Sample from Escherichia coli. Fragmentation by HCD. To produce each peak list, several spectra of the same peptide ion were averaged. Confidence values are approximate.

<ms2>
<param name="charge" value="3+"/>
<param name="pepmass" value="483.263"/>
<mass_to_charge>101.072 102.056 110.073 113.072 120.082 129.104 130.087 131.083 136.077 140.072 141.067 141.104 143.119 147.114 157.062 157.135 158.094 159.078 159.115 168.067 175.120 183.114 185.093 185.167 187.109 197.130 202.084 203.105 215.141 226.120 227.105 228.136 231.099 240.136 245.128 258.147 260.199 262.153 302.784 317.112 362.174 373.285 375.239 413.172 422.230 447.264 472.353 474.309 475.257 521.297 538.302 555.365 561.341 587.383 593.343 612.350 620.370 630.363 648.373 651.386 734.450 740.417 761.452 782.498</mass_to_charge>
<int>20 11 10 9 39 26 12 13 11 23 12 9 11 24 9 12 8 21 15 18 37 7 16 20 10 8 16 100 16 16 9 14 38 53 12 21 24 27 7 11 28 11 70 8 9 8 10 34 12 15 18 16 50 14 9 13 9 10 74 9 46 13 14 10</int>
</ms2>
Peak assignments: 131.08 a2 | 141.07 b2-H2O | 158.09 y1-NH3 | 159.08 b2 | 175.12 y1 | 240.14 b3-H2O | 245.13 y2-NH3 | 258.15 b3 | 262.15 y2 | 317.11 NSD internal | 375.24 y3 | 474.31 y4 | 561.34 y5 | 630.36 y6-H2O | 648.37 y6 | 761.45 y7
Suggested sequence: GTVLNSDISSVISR
Confidence: 0.99
Not ruled out: none
PTMs: none
From protein: D-ribose pyranase (rbsD, P04982)
Location: 4-17